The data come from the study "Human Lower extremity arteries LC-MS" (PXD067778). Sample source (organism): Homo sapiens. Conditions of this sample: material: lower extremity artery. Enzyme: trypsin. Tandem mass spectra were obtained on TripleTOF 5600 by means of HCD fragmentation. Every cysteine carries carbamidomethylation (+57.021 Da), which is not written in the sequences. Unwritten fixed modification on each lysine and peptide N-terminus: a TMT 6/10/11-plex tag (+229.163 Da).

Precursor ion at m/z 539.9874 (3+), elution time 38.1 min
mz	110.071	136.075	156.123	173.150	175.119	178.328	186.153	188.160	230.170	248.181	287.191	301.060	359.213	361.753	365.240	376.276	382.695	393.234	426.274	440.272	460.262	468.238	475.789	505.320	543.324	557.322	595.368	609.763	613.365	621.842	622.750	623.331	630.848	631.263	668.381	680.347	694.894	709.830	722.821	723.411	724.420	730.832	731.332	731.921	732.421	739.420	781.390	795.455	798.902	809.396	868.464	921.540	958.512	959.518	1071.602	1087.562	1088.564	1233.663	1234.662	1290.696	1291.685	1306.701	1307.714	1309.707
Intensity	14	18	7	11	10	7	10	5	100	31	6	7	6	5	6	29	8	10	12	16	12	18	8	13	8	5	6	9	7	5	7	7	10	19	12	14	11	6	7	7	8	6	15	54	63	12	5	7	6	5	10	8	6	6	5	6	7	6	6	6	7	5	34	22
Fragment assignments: intact tag 230.17, y1 376.28, immonium Y 136.08, b3(2+) 440.27, y2 505.32, y4 739.42, y3 668.38, b1 393.23, y5 868.46, b4(2+) 475.79, y6(2+) 613.37, a1 365.24, b6(2+) 621.84, b5(2+) 557.32
Ranking: {"YKEAYEK": 0.99}
Elemental formula: C67[13C]12H123N12[15N]3O20 | Theoretical neutral mass: 1616.9382 Da | Precursor mass error: +1.3 ppm | Matched intensity: 31% | Bond coverage: 6 of 6 | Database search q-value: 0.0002 | Source protein: Nebulin (NEB, P20929) | Protein's organism: Homo sapiens | Precursor neutral mass: 1616.940 Da | Residues the ladder does not order: none